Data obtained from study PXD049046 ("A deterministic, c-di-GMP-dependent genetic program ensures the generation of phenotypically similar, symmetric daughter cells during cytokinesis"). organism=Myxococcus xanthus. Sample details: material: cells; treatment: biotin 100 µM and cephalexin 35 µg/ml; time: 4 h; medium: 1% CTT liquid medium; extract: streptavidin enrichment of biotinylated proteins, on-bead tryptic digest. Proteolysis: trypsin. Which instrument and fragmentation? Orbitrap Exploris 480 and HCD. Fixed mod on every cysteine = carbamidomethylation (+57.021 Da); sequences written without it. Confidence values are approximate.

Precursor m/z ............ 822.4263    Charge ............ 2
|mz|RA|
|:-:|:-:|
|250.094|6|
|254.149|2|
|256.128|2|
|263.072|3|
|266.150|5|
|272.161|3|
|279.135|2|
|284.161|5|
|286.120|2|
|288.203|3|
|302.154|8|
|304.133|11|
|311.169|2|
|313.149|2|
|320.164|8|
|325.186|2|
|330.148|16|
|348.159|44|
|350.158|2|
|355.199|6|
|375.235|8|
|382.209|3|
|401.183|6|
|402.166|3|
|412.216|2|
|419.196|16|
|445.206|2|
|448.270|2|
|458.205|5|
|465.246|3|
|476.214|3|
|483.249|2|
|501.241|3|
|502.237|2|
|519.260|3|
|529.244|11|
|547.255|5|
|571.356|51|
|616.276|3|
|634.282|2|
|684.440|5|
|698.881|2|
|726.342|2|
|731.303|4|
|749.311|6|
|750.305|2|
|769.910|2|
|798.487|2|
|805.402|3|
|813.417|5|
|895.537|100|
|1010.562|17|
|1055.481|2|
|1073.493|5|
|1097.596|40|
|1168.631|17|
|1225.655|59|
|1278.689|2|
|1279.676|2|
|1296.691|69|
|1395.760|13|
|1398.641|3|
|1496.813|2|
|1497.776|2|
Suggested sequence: M[Oxidation]TVAGASDPNLPVSIR
Match confidence: 0.99
Mods: oxidation on M1
Chemical formula: C69H118N20O24S
Theoretical neutral mass: 1642.8349 Da
Explained intensity: 87%
Bond coverage: 13 of 15
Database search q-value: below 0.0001
Neutral mass: 1642.838 Da
Order not fixed by the main ion series: P12-V13, I15-R16
Ions assigned: y8+ 895.537, y13+ 1296.691, y12+ 1225.655, y5+ 571.356, b3+ 348.159, y10+ 1097.596, y9+ 1010.562, y11+ 1168.631, b4+ 419.196, b3-H2O+ 330.148, y14+ 1395.760, b6-H2O+ 529.244, y3+ 375.235, a3+ 320.164, b4-CH4SO+ 355.199, b8+ 749.311, b4-H2O+ 401.183, b6+ 547.255, b3-CH4SO+ 284.161, b5-H2O+ 458.205, b11+ 1073.493, y6+ 684.440, p-H2O++ 813.417, b8-H2O+ 731.303, b5+ 476.214, y2+ 288.203, int TVA 272.161, b7-H2O+ 616.276, a6+ 519.260, b7+ 634.282, b5-CH4SO+ 412.216, y7+ 798.487, y13-H2O+ 1278.689, b11-H2O+ 1055.481, y8++ 448.270, int PNL 325.186, y15+ 1496.813, int TVA-H2O 254.149